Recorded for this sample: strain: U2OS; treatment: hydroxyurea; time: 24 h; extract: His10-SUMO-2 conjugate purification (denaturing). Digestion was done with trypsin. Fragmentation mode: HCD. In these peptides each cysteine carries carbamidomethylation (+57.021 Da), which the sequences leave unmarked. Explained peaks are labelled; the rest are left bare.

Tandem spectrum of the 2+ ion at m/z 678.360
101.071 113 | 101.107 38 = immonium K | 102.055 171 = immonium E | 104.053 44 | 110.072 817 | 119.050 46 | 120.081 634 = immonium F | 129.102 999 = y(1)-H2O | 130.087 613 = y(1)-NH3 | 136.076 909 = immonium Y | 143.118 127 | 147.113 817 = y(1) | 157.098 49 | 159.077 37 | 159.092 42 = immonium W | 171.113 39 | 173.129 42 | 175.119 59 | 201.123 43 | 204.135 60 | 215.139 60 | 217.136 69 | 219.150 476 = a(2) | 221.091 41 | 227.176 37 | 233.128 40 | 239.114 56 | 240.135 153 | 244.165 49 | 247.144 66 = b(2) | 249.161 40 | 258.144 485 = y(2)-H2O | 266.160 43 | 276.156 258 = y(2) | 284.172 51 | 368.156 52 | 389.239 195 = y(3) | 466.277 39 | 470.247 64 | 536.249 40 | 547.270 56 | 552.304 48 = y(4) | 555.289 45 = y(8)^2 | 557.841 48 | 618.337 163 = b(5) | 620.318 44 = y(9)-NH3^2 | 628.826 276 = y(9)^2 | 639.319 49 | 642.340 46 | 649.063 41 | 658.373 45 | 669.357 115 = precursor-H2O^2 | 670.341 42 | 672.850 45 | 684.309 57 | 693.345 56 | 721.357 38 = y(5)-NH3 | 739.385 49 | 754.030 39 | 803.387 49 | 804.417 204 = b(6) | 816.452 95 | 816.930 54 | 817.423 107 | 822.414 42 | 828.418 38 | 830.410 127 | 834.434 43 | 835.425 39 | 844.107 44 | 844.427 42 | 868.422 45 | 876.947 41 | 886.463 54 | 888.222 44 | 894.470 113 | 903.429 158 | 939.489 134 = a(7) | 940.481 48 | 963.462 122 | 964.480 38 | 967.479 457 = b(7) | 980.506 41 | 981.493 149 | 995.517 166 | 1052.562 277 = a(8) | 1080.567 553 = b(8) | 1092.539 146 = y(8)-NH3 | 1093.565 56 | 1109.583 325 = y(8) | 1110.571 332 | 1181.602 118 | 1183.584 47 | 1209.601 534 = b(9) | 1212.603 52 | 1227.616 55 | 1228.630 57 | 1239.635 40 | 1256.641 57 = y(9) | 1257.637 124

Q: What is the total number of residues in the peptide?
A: Number of residues: 10.

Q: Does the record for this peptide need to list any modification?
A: No, nothing to report.

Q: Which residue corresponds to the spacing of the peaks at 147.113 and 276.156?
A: It works out to 129.043, which fits glutamate (E) (residue mass 129.043).

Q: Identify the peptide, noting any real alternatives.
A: VFNTRWYLEK - 99%

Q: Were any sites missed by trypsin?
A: The sequence shows 1: after R5.

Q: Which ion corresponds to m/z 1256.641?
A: The identity of the m/z 1256.641 peak is y(9): the last 9 residues (FNTRWYLEK), charge 1+.